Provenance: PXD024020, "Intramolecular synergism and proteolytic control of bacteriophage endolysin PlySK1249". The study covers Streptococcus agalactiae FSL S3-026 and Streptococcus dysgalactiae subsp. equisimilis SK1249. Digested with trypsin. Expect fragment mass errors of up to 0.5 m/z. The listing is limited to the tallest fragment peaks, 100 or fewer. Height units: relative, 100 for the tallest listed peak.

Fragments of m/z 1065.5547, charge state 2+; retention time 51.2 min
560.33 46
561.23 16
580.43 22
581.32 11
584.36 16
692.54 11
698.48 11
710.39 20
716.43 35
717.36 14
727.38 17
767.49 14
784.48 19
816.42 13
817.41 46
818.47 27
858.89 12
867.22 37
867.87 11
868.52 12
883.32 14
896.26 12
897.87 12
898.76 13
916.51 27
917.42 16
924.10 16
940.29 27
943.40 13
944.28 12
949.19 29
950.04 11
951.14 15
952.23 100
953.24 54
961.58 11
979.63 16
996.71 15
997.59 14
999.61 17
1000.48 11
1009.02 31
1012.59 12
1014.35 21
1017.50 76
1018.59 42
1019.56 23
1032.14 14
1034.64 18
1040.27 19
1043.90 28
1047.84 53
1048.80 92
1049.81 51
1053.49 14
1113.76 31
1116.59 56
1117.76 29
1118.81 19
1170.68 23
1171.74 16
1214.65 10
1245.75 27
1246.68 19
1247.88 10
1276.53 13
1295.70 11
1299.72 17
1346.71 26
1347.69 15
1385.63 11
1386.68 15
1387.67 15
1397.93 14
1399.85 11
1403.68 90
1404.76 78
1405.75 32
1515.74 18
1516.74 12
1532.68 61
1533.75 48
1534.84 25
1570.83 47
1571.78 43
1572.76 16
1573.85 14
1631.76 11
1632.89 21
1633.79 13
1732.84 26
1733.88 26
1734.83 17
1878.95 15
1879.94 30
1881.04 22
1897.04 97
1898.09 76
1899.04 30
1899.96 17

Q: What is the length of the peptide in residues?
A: Residues: 20.

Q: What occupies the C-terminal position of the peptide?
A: K = lysine.

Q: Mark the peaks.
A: y5 = 560.33, y6 +R = 716.43, y7 +T = 817.41, y8 +V = 916.51, y9 +T = 1017.50, y10 +V = 1116.59, y11 +E = 1245.75, y12 +T = 1346.71, y13 +G = 1403.68, y14 +E = 1532.68, y15 +V = 1631.76, y15²⁺ = 816.42, y16 +T = 1732.84, y16²⁺ = 867.22, y18²⁺ +GI = 952.23, y19²⁺ +I = 1009.02, b7 = 727.38, b8 +G = 784.48, b12 = 1214.65, b15 +VTR = 1570.83, b18 +PND = 1897.04, y14-NH3 = 1515.74, b6-H2O = 580.43, b7-NH3 = 710.39, b8-NH3 = 767.49, b9-NH3 = 868.52, b13-H2O = 1295.70, b18-H2O = 1878.95, b18-NH3 = 1879.94, y5+i = 561.23, y6+i = 717.36, y7+i = 818.47, y8+i = 917.42, y9+i = 1018.59, y10+i = 1117.76, y11+i = 1246.68, y12+i = 1347.69, y13+i = 1404.76, y14-NH3+i = 1516.74, y14+i = 1533.75, b15+i = 1571.78, y16+i = 1733.88, b18-NH3+i = 1881.04, b18+i = 1898.09

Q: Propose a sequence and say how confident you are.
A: NIGITVEGTEVTVTRPNDSK
ID confidence: 99%